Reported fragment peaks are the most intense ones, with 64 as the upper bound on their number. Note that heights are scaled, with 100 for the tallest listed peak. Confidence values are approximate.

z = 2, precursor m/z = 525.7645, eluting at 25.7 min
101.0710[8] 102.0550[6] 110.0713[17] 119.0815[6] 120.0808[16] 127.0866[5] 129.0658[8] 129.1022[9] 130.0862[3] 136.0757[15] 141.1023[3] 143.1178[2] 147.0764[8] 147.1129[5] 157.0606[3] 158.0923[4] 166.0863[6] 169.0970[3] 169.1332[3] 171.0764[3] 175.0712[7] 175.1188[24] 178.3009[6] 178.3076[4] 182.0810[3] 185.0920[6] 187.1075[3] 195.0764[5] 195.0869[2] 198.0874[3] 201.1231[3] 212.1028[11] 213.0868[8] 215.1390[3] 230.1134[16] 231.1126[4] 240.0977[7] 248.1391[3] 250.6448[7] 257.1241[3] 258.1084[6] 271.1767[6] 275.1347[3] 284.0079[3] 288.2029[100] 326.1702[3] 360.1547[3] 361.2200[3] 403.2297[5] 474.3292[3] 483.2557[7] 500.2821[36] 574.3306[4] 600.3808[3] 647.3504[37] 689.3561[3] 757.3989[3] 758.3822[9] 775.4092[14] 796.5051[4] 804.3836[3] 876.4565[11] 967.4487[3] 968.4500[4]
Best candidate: SSTQFPDLR - firm
Formula: C45H71N13O16
Theoretical neutral mass: 1049.5142 Da
Precursor mass error: +0.3 ppm
Intensity explained: 67%
Cleavages seen: 7 of 8
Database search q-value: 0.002
Precursor neutral mass: 1049.514 Da
Specificity: one end was not made by the enzyme
Ions assigned: y2 (288.2029) | y5 (647.3504) | y4 (500.2821) | y1 (175.1188) | imm. F (120.0808) | internal TQ (230.1134) | y6 (775.4092) | internal TQ-H2O (212.1028) | y7 (876.4565) | y6-NH3 (758.3822) | internal PD (213.0868) | imm. Q (101.0710) | a2 (147.0764) | y4 2+ (250.6448) | y4-NH3 (483.2557) | b2 (175.0712) | internal PD-CO (185.0920) | b3-H2O (258.1084) | y2-NH3 (271.1767) | y3 (403.2297) | y1-NH3 (158.0923) | b2-H2O (157.0606) | internal FPD (360.1547) | internal PDL (326.1702) | y6-H2O (757.3989)

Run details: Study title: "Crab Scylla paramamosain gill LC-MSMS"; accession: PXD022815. Organism: Scylla paramamosain. The digestion used trypsin. Instrument: Orbitrap Fusion Lumos (fragmentation by HCD).